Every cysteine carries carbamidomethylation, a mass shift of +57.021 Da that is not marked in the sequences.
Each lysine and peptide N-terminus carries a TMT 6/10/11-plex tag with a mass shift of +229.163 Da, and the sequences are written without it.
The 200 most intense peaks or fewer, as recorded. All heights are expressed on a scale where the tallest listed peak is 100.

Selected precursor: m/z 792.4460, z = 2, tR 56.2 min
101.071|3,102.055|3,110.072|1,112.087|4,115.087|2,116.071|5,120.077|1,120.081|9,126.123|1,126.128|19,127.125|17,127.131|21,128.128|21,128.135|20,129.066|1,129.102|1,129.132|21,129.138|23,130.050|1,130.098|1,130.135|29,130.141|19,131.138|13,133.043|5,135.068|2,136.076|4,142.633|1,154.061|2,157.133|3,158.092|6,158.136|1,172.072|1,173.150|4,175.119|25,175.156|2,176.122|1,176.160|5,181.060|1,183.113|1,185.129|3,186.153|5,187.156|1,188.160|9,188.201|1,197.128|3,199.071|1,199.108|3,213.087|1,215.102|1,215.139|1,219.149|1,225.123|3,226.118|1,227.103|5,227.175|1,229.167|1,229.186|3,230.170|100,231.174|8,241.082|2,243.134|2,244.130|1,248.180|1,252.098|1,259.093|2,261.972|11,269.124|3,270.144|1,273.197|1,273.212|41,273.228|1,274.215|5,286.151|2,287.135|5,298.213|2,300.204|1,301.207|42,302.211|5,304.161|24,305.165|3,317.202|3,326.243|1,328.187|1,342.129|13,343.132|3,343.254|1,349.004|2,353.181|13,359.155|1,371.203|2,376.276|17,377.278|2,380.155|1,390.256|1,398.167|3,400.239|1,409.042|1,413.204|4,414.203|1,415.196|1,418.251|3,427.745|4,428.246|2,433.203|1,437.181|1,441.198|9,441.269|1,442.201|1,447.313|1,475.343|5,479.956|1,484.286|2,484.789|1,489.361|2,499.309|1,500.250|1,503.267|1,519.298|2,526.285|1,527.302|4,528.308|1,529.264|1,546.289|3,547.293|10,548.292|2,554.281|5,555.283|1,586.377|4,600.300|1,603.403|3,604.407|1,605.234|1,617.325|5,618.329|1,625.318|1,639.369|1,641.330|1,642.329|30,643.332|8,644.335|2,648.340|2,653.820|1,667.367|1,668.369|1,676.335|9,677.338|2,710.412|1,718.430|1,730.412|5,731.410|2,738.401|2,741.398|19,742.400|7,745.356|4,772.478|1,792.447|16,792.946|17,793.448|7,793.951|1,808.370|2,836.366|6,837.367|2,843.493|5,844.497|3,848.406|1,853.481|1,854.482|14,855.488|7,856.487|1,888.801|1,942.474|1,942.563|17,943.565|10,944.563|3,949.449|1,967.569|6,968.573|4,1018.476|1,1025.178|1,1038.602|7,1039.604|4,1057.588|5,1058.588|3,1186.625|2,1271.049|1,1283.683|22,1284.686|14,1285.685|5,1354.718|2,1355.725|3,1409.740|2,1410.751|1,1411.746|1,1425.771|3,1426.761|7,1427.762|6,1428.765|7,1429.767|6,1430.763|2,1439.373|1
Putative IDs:
1) APEDVILALEER: secure, 99%
Modifications: only the fixed ones | Mass error: +0.3 ppm | Share of listed intensity explained: 74% | Backbone bonds with an ion: 11 of 11 | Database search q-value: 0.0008 | Protein: RNA N(6)-adenosine-methyltransferase METTL16 (Mettl16, Q9CQG2) | Measured neutral mass: 1582.877 Da | Order not fixed by the main ion series: none
Peak labels:
E immonium	102.055
R-NH3 immonium	112.087
reporter ion	126.123
reporter ion	126.128
reporter ion	127.125
reporter ion	127.131
reporter ion	128.128
reporter ion	128.135
reporter ion	129.132
reporter ion	129.138
reporter ion	130.135
reporter ion	130.141
reporter ion	131.138
int LA-CO	157.133
y1-NH3	158.092
int LA-CO isotope	158.136
y1	175.119
y1 isotope	176.122
int LA	185.129
int PE-CO	199.108
int DV	215.102
int LE-CO	215.139
int LE-H2O	225.123
int PE	227.103
int IL	227.175
intact tag	230.170
intact tag isotope	231.174
int EE-H2O	241.082
int LE	243.134
int EE	259.093
a1	273.212
a1 isotope	274.215
y2-H2O	286.151
y2-NH3	287.135
int ILA	298.213
b1	301.207
b1 isotope	302.211
y2	304.161
y2 isotope	305.165
int VIL	326.243
int DVI	328.187
int PED	342.129
int PED isotope	343.132
y3-H2O	415.196
y3	433.203
int PEDV	441.198
int DVIL	441.269
int PEDV isotope	442.201
a3	499.309
b3	527.302
b3 isotope	528.308
y4-NH3	529.264
y4	546.289
int PEDVI	554.281
int PEDVI isotope	555.283
y5-NH3	600.300
y5	617.325
y5 isotope	618.329
b4	642.329
b4 isotope	643.332
b4 2nd isotope	644.335
int PEDVIL	667.367
y6	730.412
y6 isotope	731.410
b5	741.398
b5 isotope	742.400
precursor++	792.447
precursor++ isotope	792.946
precursor++ 2nd isotope	793.448
precursor++ 3rd isotope	793.951
y7	843.493
y7 isotope	844.497
b6	854.482
b6 isotope	855.488
b6 2nd isotope	856.487
y8	942.563
y8 isotope	943.565
y8 2nd isotope	944.563
b7	967.569
b7 isotope	968.573
b8	1038.602
b8 isotope	1039.604
y9	1057.588
y9 isotope	1058.588
y10	1186.625
y11	1283.683
y11 isotope	1284.686
y11 2nd isotope	1285.685

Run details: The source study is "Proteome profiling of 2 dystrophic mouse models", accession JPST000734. Origin (species): Mus musculus. Sample details: strain: C57BL/6 background; material: tibialis anterior muscle; health: mixed: healthy and Duchenne muscular dystrophy models; time: 80 weeks of age; multiplexed genotypes: wild type, mdx, mdx52 (3 mice each); fraction: IEF fraction 16. The digest was prepared with trypsin. These are HCD spectra acquired on Q Exactive.